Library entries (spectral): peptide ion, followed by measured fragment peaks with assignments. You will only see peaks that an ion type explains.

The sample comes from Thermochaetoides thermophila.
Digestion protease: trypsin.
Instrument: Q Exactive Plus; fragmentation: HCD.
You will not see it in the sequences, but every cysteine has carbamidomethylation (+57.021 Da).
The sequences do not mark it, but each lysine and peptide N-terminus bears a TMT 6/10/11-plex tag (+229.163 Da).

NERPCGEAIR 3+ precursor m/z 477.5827
	112.09  12 "imm R-NH3"
	158.09  18 "y1-NH3"
	175.12  76 "y1"
	230.10  6 "int PC-CO"
	230.17  11 "whole tag"
	258.09  4 "int PC"
	271.18  6 "y2-NH3"
	315.18  31 "b3(2+)"
	344.21  19 "b1"
	355.19  5 "b4-NH3(2+)"
	359.24  26 "y3"
	401.70  20 "y7(2+)"
	444.15  4 "int PCGE"
	445.26  9 "a2"
	455.24  5 "b2-H2O"
	471.23  4 "y8-NH3(2+)"
	471.58  8 "p-H2O(3+)"
	471.91  13 "p-NH3(3+)"
	472.24  12 "b6(2+)"
	473.26  33 "b2"
	479.75  16 "y8(2+)"
	488.28  8 "y4"
	515.19  4 "int PCGEA"
	536.75  82 "b7(2+)"
	544.27  6 "y9(2+)"
	545.30  46 "y5"
	572.27  100 "b8(2+)"
	612.33  49 "b3-NH3"
	628.82  36 "b9(2+)"
	688.31  5 "y6-NH3"
	705.33  32 "y6"
	784.38  5 "y7-H2O"
	785.37  5 "y7-NH3"
	802.39  79 "y7"
	1072.51  5 "b7"
	1143.54  9 "b8"
Conf.: 99%

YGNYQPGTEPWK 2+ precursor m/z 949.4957
	136.08  3 "imm Y"
	230.17  52 "whole tag"
	365.24  10 "a1"
	376.27  33 "y1"
	385.17  4 "int PGTE"
	393.23  17 "b1"
	450.25  8 "b2"
	536.30  5 "a3"
	562.35  8 "y2"
	564.30  27 "b3"
	659.41  100 "y3"
	699.36  24 "a4"
	727.36  36 "b4"
	770.44  4 "y4-H2O"
	788.45  12 "y4"
	827.42  26 "a5"
	838.39  4 "b5-NH3"
	855.42  90 "b5"
	940.49  10 "p-H2O(2+)"
	940.98  24 "p-NH3(2+)"
	946.52  8 "y6"
	1009.49  6 "b7"
	1025.56  6 "y7-H2O"
	1043.57  94 "y7"
	1082.55  3 "a8"
	1110.54  9 "b8"
	1153.61  3 "y8-H2O"
	1154.60  10 "y8-NH3"
	1171.63  4 "y8"
	1211.58  6 "a9"
	1221.57  3 "b9-H2O"
	1222.56  5 "b9-NH3"
	1239.58  29 "b9"
	1334.69  4 "y9"
	1505.75  5 "y11"
	1522.71  2 "b11"
Conf.: 99%

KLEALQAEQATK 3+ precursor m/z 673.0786
	230.17  21 "whole tag"
	294.22  3 "b1(2+)"
	329.14  4 "int QAE"
	329.71  4 "y4-H2O(2+)"
	376.27  25 "y1"
	415.28  27 "b3(2+)"
	450.80  29 "b4(2+)"
	477.32  44 "y2"
	507.34  37 "b5(2+)"
	548.36  57 "y3"
	571.37  100 "b6(2+)"
	587.43  6 "b1"
	606.89  52 "b7(2+)"
	659.39  14 "y4-NH3"
	662.90  3 "b8-NH3(2+)"
	667.08  23 "p-H2O(3+)"
	667.41  61 "p-NH3(3+)"
	671.41  61 "b8(2+)"
	676.42  40 "y4"
	735.44  35 "b9(2+)"
	770.96  15 "b10(2+)"
	787.45  6 "y5-H2O"
	805.46  36 "y5"
	821.48  4 "b11(2+)"
	829.55  9 "b3"
	859.47  4 "y6-NH3"
	876.50  44 "y6"
	900.59  14 "b4"
	987.53  7 "y7-NH3"
	1004.56  13 "y7"
	1013.67  19 "b5"
	1117.64  5 "y8"
	1141.73  11 "b6"
	1212.77  4 "b7"
	1341.81  7 "b8"
Conf.: 99%

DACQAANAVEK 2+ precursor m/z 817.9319
	230.17  96 "whole tag"
	345.20  53 "b1"
	376.27  76 "y1"
	388.24  17 "a2"
	416.23  24 "b2"
	505.32  64 "y2"
	548.27  16 "a3"
	576.26  39 "b3"
	604.38  36 "y3"
	675.42  37 "y4"
	676.33  21 "a4"
	704.32  61 "b4"
	747.36  20 "a5"
	772.43  14 "y5-NH3"
	775.36  70 "b5"
	789.46  52 "y5"
	808.92  43 "p-H2O(2+)"
	809.42  100 "p-NH3(2+)"
	846.40  49 "b6"
	860.50  55 "y6"
	931.54  53 "y7"
	932.44  6 "a7"
	960.44  57 "b7"
	1003.48  8 "a8"
	1031.47  56 "b8"
	1042.58  10 "y8-NH3"
	1059.59  20 "y8"
	1102.55  7 "a9"
	1130.54  45 "b9"
	1219.63  24 "y9"
	1242.56  6 "b10-NH3"
	1259.59  46 "b10"
	1290.66  35 "y10"
Conf.: 99%